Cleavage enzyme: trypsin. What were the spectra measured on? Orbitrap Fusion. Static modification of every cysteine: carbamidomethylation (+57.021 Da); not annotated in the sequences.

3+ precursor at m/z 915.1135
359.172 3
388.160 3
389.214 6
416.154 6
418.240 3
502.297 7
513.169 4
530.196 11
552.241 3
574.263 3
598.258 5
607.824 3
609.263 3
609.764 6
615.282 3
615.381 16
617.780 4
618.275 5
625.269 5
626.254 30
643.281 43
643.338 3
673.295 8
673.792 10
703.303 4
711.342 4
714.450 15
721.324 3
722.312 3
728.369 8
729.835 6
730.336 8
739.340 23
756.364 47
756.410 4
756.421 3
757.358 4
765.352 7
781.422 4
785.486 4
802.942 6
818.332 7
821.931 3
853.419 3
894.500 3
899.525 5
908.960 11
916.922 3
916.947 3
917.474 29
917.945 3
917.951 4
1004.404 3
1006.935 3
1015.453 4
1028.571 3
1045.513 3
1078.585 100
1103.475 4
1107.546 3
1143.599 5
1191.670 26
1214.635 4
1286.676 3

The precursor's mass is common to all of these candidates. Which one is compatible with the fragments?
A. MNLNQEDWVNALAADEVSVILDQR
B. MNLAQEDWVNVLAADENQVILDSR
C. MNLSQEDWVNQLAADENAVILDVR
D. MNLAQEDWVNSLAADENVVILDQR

The answer is MNLSQEDWVNQLAADENAVILDVR, option C.

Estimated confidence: 99%
Labelled peaks: 359.172 is b3, 389.214 is y3, 502.297 is y4, 574.263 is b5, 607.824 is y11^2+, 615.381 is y5, 643.338 is y12^2+, 703.303 is b6, 714.450 is y6, 785.486 is y7, 818.332 is b7, 899.525 is y8, 1004.404 is b8, 1028.571 is y9, 1103.475 is b9, 1143.599 is y10, 1214.635 is y11